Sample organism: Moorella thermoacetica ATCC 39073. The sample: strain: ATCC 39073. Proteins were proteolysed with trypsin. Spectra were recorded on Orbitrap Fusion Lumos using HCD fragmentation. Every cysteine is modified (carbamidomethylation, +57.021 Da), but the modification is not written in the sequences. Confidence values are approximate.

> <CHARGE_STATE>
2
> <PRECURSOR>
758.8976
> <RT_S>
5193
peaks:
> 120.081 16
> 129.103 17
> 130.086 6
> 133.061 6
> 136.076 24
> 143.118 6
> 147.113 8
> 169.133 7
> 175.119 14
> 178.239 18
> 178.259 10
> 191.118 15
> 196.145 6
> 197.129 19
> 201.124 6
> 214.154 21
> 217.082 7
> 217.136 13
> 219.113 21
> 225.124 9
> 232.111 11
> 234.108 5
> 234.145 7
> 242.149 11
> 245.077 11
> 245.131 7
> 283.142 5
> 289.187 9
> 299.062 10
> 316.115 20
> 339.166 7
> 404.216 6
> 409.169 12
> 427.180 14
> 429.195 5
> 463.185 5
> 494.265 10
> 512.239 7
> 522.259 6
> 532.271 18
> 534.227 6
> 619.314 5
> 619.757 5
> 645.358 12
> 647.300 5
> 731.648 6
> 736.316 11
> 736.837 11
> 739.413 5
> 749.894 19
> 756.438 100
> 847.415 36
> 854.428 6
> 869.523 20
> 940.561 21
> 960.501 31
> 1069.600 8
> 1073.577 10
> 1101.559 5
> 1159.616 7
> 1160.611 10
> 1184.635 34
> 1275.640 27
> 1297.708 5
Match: QLDSILSDIGADAAK
ID confidence: firm, 99%
Lower-ranked matches: none
Mods: none
Calculated monoisotopic mass: 1515.7781 Da
Precursor error: +1.7 ppm
Bond coverage: 10 of 14
Residues the ladder does not order: Q1-L2, S7-D8, G10-A11
Marked peaks:
* 147.113 = y1
* 289.187 = y3
* 404.216 = y4
* 532.271 = y6
* 645.358 = y7
* 847.415 = y9
* 960.501 = y10
* 1073.577 = y11
* 1160.611 = y12
* 1275.640 = y13
* 242.149 = b2
* 129.103 = y1-H2O
* 130.086 = y1-NH3
* 201.124 = y2-NH3
* 225.124 = b2-NH3
* 339.166 = b3-H2O
* 427.180 = b4-NH3
* 854.428 = b8-H2O
* 214.154 = a2
* 749.894 = precursor-H2O++
Likely interfering peptide: FAIDEALPGSLVAGR (2+, m/z 758.41): y1 175.119, b2 219.113, b6 647.300, y8 756.438, y9 869.523, y10 940.561, y11 1069.600, y13 1297.708